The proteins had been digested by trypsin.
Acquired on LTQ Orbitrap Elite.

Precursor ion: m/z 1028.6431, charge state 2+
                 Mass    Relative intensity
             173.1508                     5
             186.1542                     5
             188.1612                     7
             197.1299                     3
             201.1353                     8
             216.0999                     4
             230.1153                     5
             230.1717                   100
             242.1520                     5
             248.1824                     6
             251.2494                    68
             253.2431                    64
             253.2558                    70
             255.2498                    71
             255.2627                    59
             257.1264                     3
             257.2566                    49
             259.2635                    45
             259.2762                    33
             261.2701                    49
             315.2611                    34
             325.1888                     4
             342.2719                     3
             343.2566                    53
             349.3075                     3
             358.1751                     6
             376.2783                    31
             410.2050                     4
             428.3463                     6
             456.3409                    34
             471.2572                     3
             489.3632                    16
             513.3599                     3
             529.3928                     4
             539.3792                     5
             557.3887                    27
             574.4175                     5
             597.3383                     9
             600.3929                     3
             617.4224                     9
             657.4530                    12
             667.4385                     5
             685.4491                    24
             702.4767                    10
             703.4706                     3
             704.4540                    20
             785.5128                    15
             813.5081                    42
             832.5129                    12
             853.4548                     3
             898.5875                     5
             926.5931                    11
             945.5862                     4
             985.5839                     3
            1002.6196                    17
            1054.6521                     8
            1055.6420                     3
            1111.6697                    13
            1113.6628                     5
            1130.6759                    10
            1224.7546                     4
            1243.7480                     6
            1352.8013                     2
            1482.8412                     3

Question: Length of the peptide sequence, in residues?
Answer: Residues: 14.

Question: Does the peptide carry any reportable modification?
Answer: Yes. On the peptide: a TMT 6/10/11-plex tag on the N-terminus and a TMT 6/10/11-plex tag on K14.

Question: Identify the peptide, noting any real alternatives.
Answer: (tmt)-LLTQQIQGLQSQLK(tmt) (0.90)

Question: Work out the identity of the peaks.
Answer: {"intact tag": 230.1717, "b1": 343.2566, "b5": 813.5081, "b2": 456.3409, "a1": 315.2611, "y1": 376.2783, "b3": 557.3887, "b4": 685.4491, "y4": 704.4540, "y7": 1002.6196, "y2": 489.3632, "a5": 785.5128, "b8": 1111.6697, "a4": 657.4530, "y5": 832.5129, "b6": 926.5931, "y8": 1130.6759, "y3": 617.4224, "b7": 1054.6521, "a2": 428.3463, "TQQ internal": 358.1751, "y8-NH3": 1113.6628, "b3-H2O": 539.3792, "b4-H2O": 667.4385, "b9": 1224.7546, "a3": 529.3928, "y3-NH3": 600.3929, "LTQQ internal": 471.2572, "y7-NH3": 985.5839}